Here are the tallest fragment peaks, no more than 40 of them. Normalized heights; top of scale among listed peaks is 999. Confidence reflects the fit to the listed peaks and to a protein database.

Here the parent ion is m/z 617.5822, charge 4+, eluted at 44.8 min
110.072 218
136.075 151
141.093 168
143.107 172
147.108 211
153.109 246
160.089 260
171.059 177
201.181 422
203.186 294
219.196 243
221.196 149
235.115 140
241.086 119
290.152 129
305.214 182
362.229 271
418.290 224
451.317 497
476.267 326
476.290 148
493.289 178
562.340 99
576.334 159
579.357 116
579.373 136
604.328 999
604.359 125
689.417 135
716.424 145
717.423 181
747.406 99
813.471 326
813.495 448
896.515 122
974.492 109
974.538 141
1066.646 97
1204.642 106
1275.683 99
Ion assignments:
* 451.317 = y1 +K[iTRAQ8plex]
* 579.373 = y2 +Q
* 716.424 = y3 +H
* 813.495 = y4 +P
* 1204.642 = y7 +MLM[Oxidation]
* 1275.683 = y8 +A
* 747.406 = y10²⁺ +FA
* 362.229 = b1 +[iTRAQ8plex]-G
* 604.328 = b3 +NQ
* 717.423 = b4 +L
* 974.538 = b6 +QE
* 562.340 = y2-NH3
* 576.334 = a3
* 110.072 = imm H
* 305.214 = intact tag
Call: [iTRAQ8plex]-GNQLQEFAAMLM[Oxidation]PHQK[iTRAQ8plex]
Match confidence: likely, 65%
Competing matches: [iTRAQ8plex]-GNQLQEFAAM[Oxidation]LMPHQK[iTRAQ8plex] [unlikely, 30%]

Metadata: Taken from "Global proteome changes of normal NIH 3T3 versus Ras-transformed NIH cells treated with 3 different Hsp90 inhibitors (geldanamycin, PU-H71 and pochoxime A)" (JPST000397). Sample species: Mus musculus. Sample conditions: material: cultured fibroblast cells; time: 24 h treatment; medium: DMEM with 10% fetal bovine serum; mixed in run: normal NIH-3T3 and Ras-transformed NIH-3T3 cells treated with vehicle (DMSO), geldanamycin, PU-H71 or pochoxime A. Enzymatic digestion was performed using trypsin. The peptides were measured on TripleTOF 5600.